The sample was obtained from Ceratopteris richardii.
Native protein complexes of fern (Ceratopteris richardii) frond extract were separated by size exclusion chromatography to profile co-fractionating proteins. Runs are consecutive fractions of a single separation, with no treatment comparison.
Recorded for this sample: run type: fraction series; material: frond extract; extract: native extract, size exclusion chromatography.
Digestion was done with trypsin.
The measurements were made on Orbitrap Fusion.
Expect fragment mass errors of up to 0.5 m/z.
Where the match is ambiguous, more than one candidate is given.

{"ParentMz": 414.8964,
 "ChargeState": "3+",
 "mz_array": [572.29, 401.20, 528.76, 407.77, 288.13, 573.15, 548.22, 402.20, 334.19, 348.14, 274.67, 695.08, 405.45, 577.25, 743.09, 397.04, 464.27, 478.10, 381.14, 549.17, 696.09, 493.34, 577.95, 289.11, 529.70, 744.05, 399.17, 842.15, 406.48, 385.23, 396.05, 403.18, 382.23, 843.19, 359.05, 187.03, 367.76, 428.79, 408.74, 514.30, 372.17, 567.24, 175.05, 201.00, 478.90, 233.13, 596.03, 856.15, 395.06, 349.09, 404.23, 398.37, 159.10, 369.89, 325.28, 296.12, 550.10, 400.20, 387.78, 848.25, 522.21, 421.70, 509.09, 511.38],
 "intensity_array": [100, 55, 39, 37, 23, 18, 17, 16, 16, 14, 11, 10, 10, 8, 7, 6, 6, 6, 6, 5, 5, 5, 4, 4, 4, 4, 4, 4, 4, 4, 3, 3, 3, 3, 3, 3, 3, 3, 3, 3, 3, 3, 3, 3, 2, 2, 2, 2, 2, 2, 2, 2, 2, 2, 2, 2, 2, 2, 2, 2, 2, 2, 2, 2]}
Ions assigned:
mz,ion
572.29,y10 2+
401.20,y3
528.76,y9 2+
288.13,y2
548.22,y4
402.20,y3 isotope
348.14,b7 2+
274.67,y4 2+
695.08,b7
549.17,y4 isotope
696.09,b7 isotope
493.34,y8 2+
187.03,b2
367.76,y5 2+
175.05,y1
395.06,b4
Peptide: VSAHGGWFLLR (firm, 99%)
Mods: none; Intensity explained: 58%; Bonds covered: 9 of 10; Protein match: phosphoglucomutase (alpha-D-glucose-1,6-bisphosphate-dependent) (KP509_39G013100, A0A8T2PY76); Position in protein: 556-566; Organism: Ceratopteris richardii; Observed mass: 1241.667 Da; Residues the ladder does not order: none